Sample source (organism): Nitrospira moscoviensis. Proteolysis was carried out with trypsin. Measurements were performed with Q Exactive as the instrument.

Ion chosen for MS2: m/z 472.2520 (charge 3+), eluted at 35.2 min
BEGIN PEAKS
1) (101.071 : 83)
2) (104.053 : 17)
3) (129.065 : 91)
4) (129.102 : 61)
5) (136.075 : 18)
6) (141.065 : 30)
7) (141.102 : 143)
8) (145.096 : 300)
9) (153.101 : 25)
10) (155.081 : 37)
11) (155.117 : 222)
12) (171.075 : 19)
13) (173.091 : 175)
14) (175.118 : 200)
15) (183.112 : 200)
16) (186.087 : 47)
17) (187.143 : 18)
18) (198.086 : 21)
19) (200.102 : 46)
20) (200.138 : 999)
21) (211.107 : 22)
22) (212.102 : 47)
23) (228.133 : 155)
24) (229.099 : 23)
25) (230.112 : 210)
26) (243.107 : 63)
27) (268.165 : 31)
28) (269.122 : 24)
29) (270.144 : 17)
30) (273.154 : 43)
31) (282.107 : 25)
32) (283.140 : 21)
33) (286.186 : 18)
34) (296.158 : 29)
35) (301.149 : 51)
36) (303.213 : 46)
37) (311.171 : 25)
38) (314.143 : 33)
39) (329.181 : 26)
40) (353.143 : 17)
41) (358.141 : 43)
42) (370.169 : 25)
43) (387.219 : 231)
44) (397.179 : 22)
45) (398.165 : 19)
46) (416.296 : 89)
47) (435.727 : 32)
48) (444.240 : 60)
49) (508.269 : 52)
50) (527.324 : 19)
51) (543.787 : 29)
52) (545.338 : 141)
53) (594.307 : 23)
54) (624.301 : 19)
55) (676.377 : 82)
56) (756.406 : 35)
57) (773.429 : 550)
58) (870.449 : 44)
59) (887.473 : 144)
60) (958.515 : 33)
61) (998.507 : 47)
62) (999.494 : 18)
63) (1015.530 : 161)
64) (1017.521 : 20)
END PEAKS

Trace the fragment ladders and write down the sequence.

A precursor at m/z 472.2520 with charge 3+ means a neutral mass of 1413.734 Da.

y ladder, starting at 19.018 for water plus a proton, read from the C-terminus:
y1 175.118: +156.100 = R
y2 303.213: +128.095 = K
y3 416.296: +113.083 = L/I
y4 545.338: +129.042 = E
y5 676.377: +131.039 = M
y6 773.429: +97.052 = P
y7 887.473: +114.044 = N
y8 958.515: +71.042 = A
y9 1015.530: +57.015 = G
The last y ion falls 399.21 short of MH+, which corresponds to residues not identified by this step

The b ladder begins at 1.007 (a proton) and is read from the N-terminus:
b2 228.133: +227.126 = a gap that could be A + R, or L/I + N, or Q + V
b3 329.181: +101.048 = T

Joining the ladders at b 329.181 and y 1015.530: 71.04 = A

These steps get as far as (227.126 Da)TAGANPMELKR, leaving the gaps open. Any L could be I.

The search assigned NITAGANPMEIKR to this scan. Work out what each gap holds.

227.126 Da is NI, whose residues add up to 227.127.
Peptide mass: 1413.740 Da (calculated).

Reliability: very strong, 99%
Labelled peaks: 101.071 [internal AG-CO], 104.053 [imm(M)], 129.065 [internal AG], 145.096 [internal TA-CO], 155.081 [internal TA-H2O], 173.091 [internal TA], 175.118 [y1], 186.087 [internal AN], 200.102 [internal AGA], 200.138 [a2], 211.107 [b2-NH3], 212.102 [internal NP], 228.133 [b2], 229.099 [internal PM], 230.112 [internal TAG], 243.107 [internal GAN], 283.140 [internal ANP], 286.186 [y2-NH3], 301.149 [internal TAGA], 303.213 [y2], 311.171 [b3-H2O], 314.143 [internal AGAN], 329.181 [b3], 358.141 [internal PME], 387.219 [y6++], 416.296 [y3], 435.727 [y7-NH3++], 444.240 [y7++], 508.269 [y9++], 527.324 [y4-H2O], 543.787 [y10++], 545.338 [y4], 594.307 [y11++], 624.301 [b7-H2O], 676.377 [y5], 756.406 [y6-NH3], 773.429 [y6], 870.449 [y7-NH3], 887.473 [y7], 958.515 [y8], 998.507 [y9-NH3], 1015.530 [y9]